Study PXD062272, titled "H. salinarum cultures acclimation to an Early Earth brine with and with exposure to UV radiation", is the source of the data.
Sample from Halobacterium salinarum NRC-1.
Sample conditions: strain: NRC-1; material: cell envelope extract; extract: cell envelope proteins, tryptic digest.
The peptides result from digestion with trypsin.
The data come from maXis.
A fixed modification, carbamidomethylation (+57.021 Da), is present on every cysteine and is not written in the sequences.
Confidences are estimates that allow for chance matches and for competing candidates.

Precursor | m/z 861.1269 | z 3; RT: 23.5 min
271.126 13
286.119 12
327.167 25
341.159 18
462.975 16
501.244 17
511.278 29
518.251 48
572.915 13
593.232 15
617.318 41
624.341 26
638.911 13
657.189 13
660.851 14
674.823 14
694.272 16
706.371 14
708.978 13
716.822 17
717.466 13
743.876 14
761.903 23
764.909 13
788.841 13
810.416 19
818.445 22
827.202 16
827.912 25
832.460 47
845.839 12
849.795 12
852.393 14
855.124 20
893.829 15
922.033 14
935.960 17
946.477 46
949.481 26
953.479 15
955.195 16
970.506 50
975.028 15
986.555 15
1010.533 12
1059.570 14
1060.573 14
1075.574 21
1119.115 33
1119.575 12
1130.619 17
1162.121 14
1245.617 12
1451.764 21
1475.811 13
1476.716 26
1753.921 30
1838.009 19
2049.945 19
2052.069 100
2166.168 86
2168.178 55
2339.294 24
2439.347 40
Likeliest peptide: AATTALLADRPALADALDTLVEVDR
Match probability: 90%
Elemental formula: C111H189N31O39
Mass error: -6.6 ppm
Matched intensity: 43%
Backbone bonds with an ion: 11 of 24
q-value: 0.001
Source protein: Oligosaccharyl transferase STT3 N-terminal domain-containing protein (VNG_0005H, Q9HT01)
Residues: 6-30
Species: Halobacterium salinarum
Neutral mass: 2580.359 Da
Fragment ions: [(327.167, "b4-H2O"), (511.278, "b6-H2O"), (518.251, "y4"), (617.318, "y5"), (624.341, "b13-H2O^2+"), (706.371, "y13-H2O^2+"), (761.903, "b16^2+"), (810.416, "b9-H2O"), (818.445, "b17^2+"), (855.124, "precursor-H2O^3+"), (946.477, "y8"), (970.506, "y18^2+"), (1059.570, "y9"), (1060.573, "y9 isotope"), (1119.115, "y21^2+"), (1130.619, "y10"), (1245.617, "y11"), (1451.764, "b15"), (1753.921, "y16"), (2166.168, "y20"), (2439.347, "y23")]